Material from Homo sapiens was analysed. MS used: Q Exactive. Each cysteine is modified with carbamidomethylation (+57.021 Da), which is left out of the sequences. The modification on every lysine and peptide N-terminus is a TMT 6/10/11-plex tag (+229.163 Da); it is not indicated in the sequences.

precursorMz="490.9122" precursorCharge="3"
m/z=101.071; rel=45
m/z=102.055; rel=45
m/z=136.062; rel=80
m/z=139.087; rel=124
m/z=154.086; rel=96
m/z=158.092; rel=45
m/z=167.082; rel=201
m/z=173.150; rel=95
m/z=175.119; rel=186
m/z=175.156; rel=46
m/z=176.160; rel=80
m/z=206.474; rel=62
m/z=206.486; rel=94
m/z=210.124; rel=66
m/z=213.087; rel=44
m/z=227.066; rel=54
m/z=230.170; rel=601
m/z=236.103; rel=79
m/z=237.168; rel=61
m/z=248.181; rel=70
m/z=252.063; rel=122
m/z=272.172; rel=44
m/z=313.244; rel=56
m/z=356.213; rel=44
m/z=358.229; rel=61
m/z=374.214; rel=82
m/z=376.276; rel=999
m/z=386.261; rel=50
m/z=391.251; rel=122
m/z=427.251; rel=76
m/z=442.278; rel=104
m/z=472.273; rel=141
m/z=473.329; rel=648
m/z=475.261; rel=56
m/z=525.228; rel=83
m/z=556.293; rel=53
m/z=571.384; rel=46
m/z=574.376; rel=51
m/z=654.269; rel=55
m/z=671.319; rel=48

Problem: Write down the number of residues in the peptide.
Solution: Residues: 9.

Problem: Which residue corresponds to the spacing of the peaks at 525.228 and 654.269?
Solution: Delta = 129.041; match: glutamate (E) (residue mass 129.043).

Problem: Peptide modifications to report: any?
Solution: Yes. Modification(s): phosphorylation on S1.

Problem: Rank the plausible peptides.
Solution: S[Phospho]GAEDQTPK (secure, 99%)

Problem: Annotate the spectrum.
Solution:
376.276: y1
473.329: y2
237.168: y2(2+)
574.376: y3
525.228: b3
654.269: b4
356.213: b2-H3PO4
427.251: b3-H3PO4
556.293: b4-H3PO4
671.319: b5-H3PO4
101.071: imm Q
102.055: imm E
230.170: intact tag

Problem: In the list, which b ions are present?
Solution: b3 and b4.